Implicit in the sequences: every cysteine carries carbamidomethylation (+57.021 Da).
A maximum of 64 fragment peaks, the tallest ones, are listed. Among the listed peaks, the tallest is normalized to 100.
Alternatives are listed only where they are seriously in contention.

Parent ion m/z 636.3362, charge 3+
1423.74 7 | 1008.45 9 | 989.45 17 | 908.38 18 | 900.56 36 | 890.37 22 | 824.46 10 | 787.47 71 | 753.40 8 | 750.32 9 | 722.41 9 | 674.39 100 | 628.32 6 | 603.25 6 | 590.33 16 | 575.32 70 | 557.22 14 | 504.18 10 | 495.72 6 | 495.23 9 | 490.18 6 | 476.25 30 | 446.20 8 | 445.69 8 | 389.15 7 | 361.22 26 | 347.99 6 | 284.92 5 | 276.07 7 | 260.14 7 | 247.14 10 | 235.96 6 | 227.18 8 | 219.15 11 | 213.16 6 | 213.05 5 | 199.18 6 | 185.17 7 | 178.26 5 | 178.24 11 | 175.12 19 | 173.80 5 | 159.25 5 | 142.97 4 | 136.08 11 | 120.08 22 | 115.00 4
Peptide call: FVCDLDASVLLVVDSVR, probability 99%
Formula: C84H139N21O27S
Monoisotopic mass: 1905.9870 Da
Error: -0.1 ppm
Intensity explained: 71%
Bonds covered: 10 of 16
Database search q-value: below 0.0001
From protein: PERMeable eggshell (perm-4, O44144)
Position in protein: 70-86
Taxon: Caenorhabditis elegans
Neutral mass: 1905.987 Da
Order not fixed by the main ion series: F1-V2, C3-D6, A7-S8, S15-V16
Fragment ions:
1423.74 7 = none | 1008.45 9 = none | 989.45 17 = b(9)-H2O | 908.38 18 = b(8) | 900.56 36 = y(8) | 890.37 22 = b(8)-H2O | 824.46 10 = none | 787.47 71 = y(7) | 753.40 8 = none | 750.32 9 = b(6) | 722.41 9 = none | 674.39 100 = y(6) | 628.32 6 = none | 603.25 6 = none | 590.33 16 = none | 575.32 70 = y(5) | 557.22 14 = none | 504.18 10 = CDLD internal | 495.72 6 = none | 495.23 9 = none | 490.18 6 = none | 476.25 30 = y(4) | 446.20 8 = none | 445.69 8 = none | 389.15 7 = none | 361.22 26 = y(3) | 347.99 6 = none | 284.92 5 = none | 276.07 7 = CD internal | 260.14 7 = none | 247.14 10 = b(2) | 235.96 6 = none | 227.18 8 = LL internal | 219.15 11 = a(2) | 213.16 6 = VL internal | 213.05 5 = none | 199.18 6 = LL-CO internal | 185.17 7 = VL-CO internal | 178.26 5 = none | 178.24 11 = none | 175.12 19 = y(1) | 173.80 5 = none | 159.25 5 = none | 142.97 4 = none | 136.08 11 = none | 120.08 22 = immonium F | 115.00 4 = none

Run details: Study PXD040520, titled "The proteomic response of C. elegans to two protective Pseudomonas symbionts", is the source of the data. The biological material was derived from Caenorhabditis elegans. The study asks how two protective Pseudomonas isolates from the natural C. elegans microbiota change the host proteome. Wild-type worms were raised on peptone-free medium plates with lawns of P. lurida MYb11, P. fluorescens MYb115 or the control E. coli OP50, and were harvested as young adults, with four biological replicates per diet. Sample conditions: material: whole body; genotype: wild type; treatment: Escherichia coli OP50 (control); time: 12 h post L4 (young adult); medium: peptone-free medium plates. Protein cleavage by trypsin. The spectra come from Orbitrap Fusion Lumos, and fragmentation was by HCD.